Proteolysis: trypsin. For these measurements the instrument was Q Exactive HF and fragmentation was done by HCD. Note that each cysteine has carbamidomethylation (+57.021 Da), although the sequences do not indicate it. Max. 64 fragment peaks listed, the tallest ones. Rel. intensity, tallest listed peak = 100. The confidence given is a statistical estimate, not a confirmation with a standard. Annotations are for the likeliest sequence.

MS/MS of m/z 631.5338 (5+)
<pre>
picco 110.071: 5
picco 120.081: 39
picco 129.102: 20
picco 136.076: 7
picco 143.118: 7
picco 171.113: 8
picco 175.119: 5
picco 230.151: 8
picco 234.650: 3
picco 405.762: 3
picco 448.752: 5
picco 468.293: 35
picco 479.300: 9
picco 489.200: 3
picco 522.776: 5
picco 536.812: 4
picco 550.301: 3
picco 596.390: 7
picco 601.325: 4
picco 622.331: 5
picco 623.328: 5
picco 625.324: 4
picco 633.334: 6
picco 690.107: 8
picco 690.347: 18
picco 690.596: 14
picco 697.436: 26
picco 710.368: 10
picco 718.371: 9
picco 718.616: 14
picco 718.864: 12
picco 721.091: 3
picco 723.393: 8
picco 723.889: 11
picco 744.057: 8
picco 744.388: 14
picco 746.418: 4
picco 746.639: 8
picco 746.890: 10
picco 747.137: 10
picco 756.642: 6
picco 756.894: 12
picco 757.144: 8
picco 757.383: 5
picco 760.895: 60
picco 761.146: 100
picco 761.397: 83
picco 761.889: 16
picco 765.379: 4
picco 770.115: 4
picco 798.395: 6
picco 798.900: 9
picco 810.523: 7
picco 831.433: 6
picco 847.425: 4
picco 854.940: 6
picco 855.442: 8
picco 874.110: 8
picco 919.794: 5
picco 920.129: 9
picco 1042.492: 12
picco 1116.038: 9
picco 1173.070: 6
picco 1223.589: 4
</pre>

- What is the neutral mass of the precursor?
  The value is 3152.633 Da, the product of (m/z − 1.00728) and 5.

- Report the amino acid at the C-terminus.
  R = arginine.

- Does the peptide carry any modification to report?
  No modifications to list.

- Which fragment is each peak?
  y1 +R (175.119) | y4 +PPV (468.293) | y4 2+ (234.650) | y5 +K (596.390) | y6 +T (697.436) | y7 +I (810.523) | y7 2+ (405.762) | y8 2+ +F (479.300) | y9 2+ +D (536.812) | y10 2+ +E (601.325) | y12 2+ +PF (723.393) | y18 3+ (710.368) | y19 3+ +T (744.057) | y22 3+ +ENF (874.110) | y23 3+ +H (919.794) | b2 +IG (171.113) | b15 2+ (854.940) | a2 (143.118) | int DPFE (489.200) | immonium H (110.071) | immonium F (120.081) | y12 2+ isotope (723.889) | y19 3+ isotope (744.388) | b15 2+ isotope (855.442) | y23 3+ isotope (920.129)

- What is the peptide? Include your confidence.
  IGILHENFTTVRPDDPFEDFITKPPVR
Certainty: 99%

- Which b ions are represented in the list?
  b2 and b15.

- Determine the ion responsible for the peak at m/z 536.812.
  The peak at m/z 536.812 is the ion y9 2+, which here means the last 9 residues (DFITKPPVR), charge 2+.

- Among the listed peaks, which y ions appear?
  y1, y4, y5, y6, y7, y8, y9, y10, y12, y18, y19, y22 and y23.